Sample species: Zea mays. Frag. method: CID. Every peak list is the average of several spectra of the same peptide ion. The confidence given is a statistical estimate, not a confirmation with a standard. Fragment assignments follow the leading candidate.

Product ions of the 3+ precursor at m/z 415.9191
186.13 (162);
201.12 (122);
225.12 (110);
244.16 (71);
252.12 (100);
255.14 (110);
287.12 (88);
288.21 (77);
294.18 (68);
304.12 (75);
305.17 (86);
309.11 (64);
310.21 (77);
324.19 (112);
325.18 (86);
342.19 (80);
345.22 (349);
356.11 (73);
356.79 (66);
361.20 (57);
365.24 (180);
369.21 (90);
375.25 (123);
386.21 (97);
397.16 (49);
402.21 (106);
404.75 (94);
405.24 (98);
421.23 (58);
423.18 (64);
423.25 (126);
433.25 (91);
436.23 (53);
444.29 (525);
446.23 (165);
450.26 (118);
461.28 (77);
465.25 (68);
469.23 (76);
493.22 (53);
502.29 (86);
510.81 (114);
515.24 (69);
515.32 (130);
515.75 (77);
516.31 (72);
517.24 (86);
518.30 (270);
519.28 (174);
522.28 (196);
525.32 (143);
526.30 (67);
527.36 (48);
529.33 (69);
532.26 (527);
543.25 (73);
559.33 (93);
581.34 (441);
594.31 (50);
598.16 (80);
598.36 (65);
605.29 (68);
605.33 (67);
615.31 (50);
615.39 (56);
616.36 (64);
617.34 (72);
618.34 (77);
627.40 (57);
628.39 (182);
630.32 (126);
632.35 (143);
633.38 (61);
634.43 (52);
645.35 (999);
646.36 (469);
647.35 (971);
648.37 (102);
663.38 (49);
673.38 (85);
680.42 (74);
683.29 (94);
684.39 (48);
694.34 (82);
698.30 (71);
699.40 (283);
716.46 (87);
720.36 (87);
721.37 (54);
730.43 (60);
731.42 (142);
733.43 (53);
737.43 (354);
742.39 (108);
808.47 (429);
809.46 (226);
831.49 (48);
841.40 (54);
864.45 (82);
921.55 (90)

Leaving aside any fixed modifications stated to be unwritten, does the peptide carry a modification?
No.

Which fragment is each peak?
310.21 (PVL internal) | 325.18 (b(4)) | 345.22 (y(3)) | 369.21 (y(7)(2+)) | 404.75 (y(8)(2+)) | 444.29 (y(4)) | 461.28 (y(9)(2+)) | 502.29 (y(10)-NH3(2+)) | 510.81 (y(10)(2+)) | 559.33 (y(11)(2+)) | 581.34 (y(5)) | 663.38 (y(6)-NH3) | 680.42 (y(6)) | 737.43 (y(7)) | 808.47 (y(8)) | 809.46 (y(8) 13C) | 921.55 (y(9))

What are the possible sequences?
GAPVLAGVHVAVR (near certain, 99%)

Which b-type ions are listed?
b4.

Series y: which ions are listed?
y3, y4, y5, y6, y7, y8, y9, y10 and y11.

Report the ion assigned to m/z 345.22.
m/z 345.22 represents y(3), namely the last 3 residues (AVR), charge 1+.